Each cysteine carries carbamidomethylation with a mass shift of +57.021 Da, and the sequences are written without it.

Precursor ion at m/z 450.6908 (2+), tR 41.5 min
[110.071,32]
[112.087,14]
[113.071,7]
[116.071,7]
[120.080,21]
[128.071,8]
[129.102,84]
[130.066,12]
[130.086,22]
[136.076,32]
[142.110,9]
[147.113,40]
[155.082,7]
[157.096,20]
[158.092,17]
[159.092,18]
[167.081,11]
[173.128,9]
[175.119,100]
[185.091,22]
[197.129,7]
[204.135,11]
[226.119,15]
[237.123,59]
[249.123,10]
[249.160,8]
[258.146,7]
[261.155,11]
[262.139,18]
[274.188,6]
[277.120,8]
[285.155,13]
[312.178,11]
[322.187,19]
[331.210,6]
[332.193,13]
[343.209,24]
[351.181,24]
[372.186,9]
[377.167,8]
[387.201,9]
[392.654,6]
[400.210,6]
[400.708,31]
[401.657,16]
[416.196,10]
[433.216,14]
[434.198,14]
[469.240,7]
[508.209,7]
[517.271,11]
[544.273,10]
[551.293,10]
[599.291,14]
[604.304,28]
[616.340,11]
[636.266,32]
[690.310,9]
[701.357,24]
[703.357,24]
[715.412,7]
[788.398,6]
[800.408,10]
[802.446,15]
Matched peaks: y1 (147.113), y2 (262.139), y3 (377.167), y4 (508.209), y6 (636.266), y1-H2O (129.102), y1-NH3 (130.086), a2 (237.123), imm. Y (136.076)
Possible sequences: {"TYGAMDDK": "firm, 99%"}
Mods: none | Mass error: -2.7 ppm

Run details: The specimen is from Mus musculus. For digestion, trypsin was used. Spectra from Orbitrap Exploris 480, fragmentation method HCD.